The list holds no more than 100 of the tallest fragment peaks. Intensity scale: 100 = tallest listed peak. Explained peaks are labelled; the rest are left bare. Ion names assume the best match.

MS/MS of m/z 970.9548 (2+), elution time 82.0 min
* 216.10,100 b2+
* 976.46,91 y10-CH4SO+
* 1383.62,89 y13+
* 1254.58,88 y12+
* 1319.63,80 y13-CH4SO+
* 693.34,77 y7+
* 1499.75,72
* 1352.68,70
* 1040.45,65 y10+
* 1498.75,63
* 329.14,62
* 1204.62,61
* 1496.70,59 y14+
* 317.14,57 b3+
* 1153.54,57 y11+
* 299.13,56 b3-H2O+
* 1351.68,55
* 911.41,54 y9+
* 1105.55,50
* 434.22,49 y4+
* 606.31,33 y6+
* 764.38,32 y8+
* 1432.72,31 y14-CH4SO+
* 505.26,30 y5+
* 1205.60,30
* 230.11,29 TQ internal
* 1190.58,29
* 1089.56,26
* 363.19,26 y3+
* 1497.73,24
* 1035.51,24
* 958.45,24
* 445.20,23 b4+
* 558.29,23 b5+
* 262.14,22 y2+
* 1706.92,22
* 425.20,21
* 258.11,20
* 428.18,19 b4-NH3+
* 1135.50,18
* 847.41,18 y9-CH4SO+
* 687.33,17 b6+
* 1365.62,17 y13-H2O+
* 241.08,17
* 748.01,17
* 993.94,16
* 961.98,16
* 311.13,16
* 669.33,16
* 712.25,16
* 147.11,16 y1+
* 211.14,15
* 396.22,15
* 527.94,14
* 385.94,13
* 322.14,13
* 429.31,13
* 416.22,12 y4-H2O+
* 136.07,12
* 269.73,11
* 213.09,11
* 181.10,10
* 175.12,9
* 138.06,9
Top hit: TNTQLETLEM(ox)ASTAATDK
Certainty: almost certain
Mods: oxidation on M10
Calculated monoisotopic mass: 1939.9045 Da
Precursor error: -4.8 ppm
Matched intensity: 58%
From protein: TMOD (MEDL_14474, A0A8S3QS36)
Protein's organism: Mytilus edulis
Observed mass: 1939.895 Da
Order taken from the database: T1-N2

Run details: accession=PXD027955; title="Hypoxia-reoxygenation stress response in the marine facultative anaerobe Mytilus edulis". The sample was sourced from Mytilus edulis. Sample conditions: material: digestive gland mitochondria; extract: phosphoprotein enrichment; treatment: normoxic control. Enzyme: trypsin. Instrument used: Q Exactive.